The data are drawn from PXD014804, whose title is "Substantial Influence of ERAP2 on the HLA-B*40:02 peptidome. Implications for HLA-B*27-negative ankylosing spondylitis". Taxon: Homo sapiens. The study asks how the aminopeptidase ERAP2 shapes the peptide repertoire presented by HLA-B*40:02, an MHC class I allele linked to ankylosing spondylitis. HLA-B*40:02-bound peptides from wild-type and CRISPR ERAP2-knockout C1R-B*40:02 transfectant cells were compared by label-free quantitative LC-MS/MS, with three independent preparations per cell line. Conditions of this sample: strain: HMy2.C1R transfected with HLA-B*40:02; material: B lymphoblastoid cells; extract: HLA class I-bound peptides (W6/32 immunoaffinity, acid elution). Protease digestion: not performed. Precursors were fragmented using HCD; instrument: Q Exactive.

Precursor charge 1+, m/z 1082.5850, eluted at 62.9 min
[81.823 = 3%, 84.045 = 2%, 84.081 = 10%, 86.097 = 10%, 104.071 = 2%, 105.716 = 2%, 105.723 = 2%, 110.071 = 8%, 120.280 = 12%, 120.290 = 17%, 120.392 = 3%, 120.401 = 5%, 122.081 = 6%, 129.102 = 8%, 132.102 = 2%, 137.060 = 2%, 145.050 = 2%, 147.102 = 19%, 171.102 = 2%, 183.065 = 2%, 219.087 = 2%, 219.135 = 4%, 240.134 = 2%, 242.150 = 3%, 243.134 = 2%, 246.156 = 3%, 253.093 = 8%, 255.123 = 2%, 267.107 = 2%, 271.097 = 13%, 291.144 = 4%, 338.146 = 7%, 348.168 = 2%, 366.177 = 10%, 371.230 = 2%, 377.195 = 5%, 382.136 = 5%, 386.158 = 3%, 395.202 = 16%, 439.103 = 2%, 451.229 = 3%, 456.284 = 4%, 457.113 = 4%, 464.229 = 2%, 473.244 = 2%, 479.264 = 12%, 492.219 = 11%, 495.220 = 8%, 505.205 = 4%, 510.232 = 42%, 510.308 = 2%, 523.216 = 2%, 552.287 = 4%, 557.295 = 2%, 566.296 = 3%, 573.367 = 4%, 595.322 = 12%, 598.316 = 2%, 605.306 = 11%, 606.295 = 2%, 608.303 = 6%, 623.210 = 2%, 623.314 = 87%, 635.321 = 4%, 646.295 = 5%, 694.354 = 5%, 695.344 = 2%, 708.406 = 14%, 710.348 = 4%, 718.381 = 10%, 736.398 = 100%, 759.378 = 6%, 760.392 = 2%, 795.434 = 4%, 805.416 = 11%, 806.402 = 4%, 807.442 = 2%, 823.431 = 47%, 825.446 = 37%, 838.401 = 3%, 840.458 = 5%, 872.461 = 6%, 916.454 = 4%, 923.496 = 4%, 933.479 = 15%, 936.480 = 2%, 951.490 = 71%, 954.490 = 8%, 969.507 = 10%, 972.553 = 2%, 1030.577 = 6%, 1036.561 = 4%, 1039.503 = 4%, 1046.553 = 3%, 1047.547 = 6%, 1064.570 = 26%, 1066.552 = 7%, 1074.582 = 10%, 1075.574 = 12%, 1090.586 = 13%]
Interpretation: KEHDILSQL - 99%
Elemental formula: C47H79N13O16 | Theoretical neutral mass: 1081.5768 Da | Error: +0.9 ppm | Intensity explained: 67% | Source protein: Protein mono-ADP-ribosyltransferase PARP9 (PARP9, Q8IXQ6) | Organism: Homo sapiens | Order not fixed by the main ion series: none
Peak identities: 132.102: y1; 825.446: y7; 954.490: y8; 395.202: b3; 510.232: b4; 623.314: b5; 736.398: b6; 823.431: b7; 951.490: b8; 242.150: y2-H2O; 807.442: y7-H2O; 936.480: y8-H2O; 492.219: b4-H2O; 605.306: b5-H2O; 718.381: b6-H2O; 805.416: b7-H2O; 806.402: b7-NH3; 933.479: b8-H2O; 595.322: a5; 708.406: a6; 795.434: a7; 923.496: a8; 1064.570: parent-H2O; 253.093: internal HD; 267.107: internal EH; 366.177: internal HDI; 382.136: internal EHD; 479.264: internal HDIL; 495.220: internal EHDI; 84.045: immonium E-H2O; 84.081: immonium K-NH3; 86.097: immonium L/I; 110.071: immonium H